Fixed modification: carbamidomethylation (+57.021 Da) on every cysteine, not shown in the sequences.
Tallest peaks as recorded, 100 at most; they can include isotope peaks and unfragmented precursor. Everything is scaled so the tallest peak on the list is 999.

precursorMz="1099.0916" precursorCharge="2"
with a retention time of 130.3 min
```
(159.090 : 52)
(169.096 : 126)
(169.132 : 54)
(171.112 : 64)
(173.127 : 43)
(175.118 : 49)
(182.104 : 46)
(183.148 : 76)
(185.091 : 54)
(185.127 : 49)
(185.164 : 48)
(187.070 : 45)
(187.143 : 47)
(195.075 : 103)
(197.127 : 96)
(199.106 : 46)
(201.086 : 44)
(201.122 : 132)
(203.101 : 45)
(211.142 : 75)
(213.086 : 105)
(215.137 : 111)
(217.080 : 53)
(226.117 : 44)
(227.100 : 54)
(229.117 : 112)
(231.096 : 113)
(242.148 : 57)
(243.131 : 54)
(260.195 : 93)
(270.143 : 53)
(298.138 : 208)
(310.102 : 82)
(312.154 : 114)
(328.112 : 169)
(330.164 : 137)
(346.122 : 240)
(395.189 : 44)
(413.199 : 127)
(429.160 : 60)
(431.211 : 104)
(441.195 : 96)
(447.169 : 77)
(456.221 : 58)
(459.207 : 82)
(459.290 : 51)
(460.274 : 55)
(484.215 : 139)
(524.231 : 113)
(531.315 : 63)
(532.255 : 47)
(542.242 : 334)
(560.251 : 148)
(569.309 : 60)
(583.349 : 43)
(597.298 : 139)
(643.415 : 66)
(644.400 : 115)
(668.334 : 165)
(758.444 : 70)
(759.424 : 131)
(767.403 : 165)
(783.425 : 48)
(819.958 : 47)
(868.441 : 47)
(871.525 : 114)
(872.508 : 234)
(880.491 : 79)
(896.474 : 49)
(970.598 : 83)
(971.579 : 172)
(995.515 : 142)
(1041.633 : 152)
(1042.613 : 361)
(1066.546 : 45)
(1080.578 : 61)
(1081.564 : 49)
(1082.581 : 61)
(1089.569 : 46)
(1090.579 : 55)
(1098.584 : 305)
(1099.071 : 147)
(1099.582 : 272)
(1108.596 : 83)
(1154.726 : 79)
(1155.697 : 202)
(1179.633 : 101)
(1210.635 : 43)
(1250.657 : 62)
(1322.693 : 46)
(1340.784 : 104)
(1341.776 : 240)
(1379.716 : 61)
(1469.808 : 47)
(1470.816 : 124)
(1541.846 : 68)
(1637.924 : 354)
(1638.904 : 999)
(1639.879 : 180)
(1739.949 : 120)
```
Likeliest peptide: ETDLTPAEWLAVLDLAAQLK 0.99
Molecular formula: C100H161N23O32
Theoretical neutral mass: 2196.1678 Da
Matched intensity: 34%
Backbone bonds with an ion: 14 of 19
Order not fixed by the main ion series: E1-T2, P6-A7, L15-A16, A17-Q18, L19-K20
Peak annotations:
159.090	imm(W)
203.101	a2
213.086	b2-H2O
231.096	b2
260.195	y2
270.143	int. TPA
298.138	int. PAE
312.154	int. TDL-H2O
328.112	b3-H2O
330.164	int. TDL
346.122	b3
431.211	a4
441.195	b4-H2O
459.207	b4
459.290	y4
484.215	int. PAEW
532.255	a5
542.242	b5-H2O
560.251	b5
597.298	int. PAEWL
643.415	y6
668.334	int. PAEWLA
758.444	y7
871.525	y8
970.598	y9
1041.633	y10
1090.579	parent-NH3²⁺
1154.726	y11
1340.784	y12
1469.808	y13
1637.924	y15

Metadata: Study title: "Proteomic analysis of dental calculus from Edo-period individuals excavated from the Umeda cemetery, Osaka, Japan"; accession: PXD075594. Conditions of this sample: organism: Homo sapiens; material: dental calculus (archaeological). Peptides were generated by digestion with trypsin. Mass spectrometer: Q Exactive Plus. Fragmentation method: HCD.